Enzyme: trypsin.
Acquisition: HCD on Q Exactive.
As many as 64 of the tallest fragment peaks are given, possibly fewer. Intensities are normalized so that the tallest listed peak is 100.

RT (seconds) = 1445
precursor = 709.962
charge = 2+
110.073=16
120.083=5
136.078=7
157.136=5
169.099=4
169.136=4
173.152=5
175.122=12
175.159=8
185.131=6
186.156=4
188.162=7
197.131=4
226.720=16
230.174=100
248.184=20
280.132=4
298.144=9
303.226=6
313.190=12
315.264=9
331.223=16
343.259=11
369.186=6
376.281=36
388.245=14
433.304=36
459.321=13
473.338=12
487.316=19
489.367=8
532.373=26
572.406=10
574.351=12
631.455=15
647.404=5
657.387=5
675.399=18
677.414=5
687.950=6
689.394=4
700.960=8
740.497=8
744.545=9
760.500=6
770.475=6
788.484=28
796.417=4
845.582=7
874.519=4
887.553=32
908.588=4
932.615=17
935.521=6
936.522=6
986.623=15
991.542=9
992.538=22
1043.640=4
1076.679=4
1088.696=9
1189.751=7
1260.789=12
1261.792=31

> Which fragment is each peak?
230.174 -> whole tag | 433.304 -> y2 | 376.281 -> y1 | 887.553 -> b7 | 788.484 -> b6 | 532.373 -> y3 | 487.316 -> b3 | 675.399 -> b5 | 932.615 -> y7 | 331.223 -> b1 | 986.623 -> b8 | 388.245 -> b2 | 459.321 -> a3 | 574.351 -> b4 | 1088.696 -> y9 | 700.960 -> prec-18^2+ | 845.582 -> y6 | 303.226 -> a1 | 770.475 -> b6-18 | 657.387 -> b5-18 | 647.404 -> a5 | 1043.640 -> b9

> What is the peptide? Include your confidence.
{"[TMT6plex]-TGVSTLVVGK[TMT6plex]": "99%"}

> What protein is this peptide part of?
Protein EXORDIUM-like 4 (EXL4, Q9FY71), residues 84 to 93 (other genes whose proteins hold it: 1).

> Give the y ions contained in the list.
y1, y2, y3, y6, y7 and y9.